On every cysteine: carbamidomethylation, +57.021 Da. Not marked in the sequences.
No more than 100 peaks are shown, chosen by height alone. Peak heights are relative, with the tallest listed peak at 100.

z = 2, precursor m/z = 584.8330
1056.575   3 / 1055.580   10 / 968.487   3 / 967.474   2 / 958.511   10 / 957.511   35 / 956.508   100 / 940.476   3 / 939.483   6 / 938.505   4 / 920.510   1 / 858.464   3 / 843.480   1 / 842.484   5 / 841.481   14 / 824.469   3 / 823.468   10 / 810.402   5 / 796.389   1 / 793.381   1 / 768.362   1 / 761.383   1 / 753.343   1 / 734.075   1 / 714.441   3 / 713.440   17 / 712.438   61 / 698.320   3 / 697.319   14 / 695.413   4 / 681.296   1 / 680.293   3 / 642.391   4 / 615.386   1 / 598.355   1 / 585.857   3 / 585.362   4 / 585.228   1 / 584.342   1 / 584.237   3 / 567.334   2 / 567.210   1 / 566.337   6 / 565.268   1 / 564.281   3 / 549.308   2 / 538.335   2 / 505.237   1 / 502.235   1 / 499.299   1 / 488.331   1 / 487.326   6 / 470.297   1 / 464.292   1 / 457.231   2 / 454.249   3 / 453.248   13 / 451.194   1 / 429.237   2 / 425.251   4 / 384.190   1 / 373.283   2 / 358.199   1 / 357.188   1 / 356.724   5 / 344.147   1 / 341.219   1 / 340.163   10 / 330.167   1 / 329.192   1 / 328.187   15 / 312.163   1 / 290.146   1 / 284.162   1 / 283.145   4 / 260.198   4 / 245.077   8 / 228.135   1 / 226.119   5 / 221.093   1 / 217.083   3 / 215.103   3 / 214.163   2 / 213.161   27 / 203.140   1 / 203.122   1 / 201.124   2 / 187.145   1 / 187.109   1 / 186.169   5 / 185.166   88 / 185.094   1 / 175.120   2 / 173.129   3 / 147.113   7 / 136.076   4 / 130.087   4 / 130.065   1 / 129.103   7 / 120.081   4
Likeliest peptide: LVDEPQNLIK, 0.99
Mods: none
Theoretical neutral mass: 1167.6499 Da
Bond coverage: 9 of 9
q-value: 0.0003
From protein: Albumin (ALB, P02769)
Protein positions: 403-412
Species: Bos taurus
Peaks accounted for:
y1 147.113
y2 260.198
y3 373.283
y4 487.326
y5 615.386
y6 712.438
y6++ 356.724
y7 841.481
y8 956.508
y9 1055.580
b2 213.161
b3 328.187
b4 457.231
b7 796.389
y1-H2O 129.103
y1-NH3 130.087
y4-NH3 470.297
y5-NH3 598.355
y6-NH3 695.413
y7-H2O 823.468
y8-H2O 938.505
y8-NH3 939.483
a2 185.166
a4 429.237
int VD-CO 187.109
int VD 215.103
int DE-CO 217.083
int PQ 226.119
int NL 228.135
int DE 245.077
int PQN 340.163
int NLI 341.219
int VDE 344.147
int PQNL 453.248
a2 iso1 186.169
b2 iso1 214.163
b3 iso1 329.192
int PQNL iso1 454.249
y4 iso1 488.331
y6 iso1 713.440
y6 iso2 714.441
y7-H2O iso1 824.469
y7 iso1 842.484
y7 iso2 843.480
y8 iso1 957.511
y8 iso2 958.511
y9 iso1 1056.575

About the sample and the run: This one is from Mus musculus. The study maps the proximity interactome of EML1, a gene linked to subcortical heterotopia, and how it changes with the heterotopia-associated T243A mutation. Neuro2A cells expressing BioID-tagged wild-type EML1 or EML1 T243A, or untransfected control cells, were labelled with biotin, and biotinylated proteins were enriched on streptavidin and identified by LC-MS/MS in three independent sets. Sample conditions: strain: Neuro2A; material: cells; genotype: BioID-EML1 T243A mutant; treatment: biotin; dose: 0.05 mM; extract: streptavidin pull-down of biotinylated proteins. Proteins were proteolysed with trypsin. These are HCD spectra acquired on Q Exactive.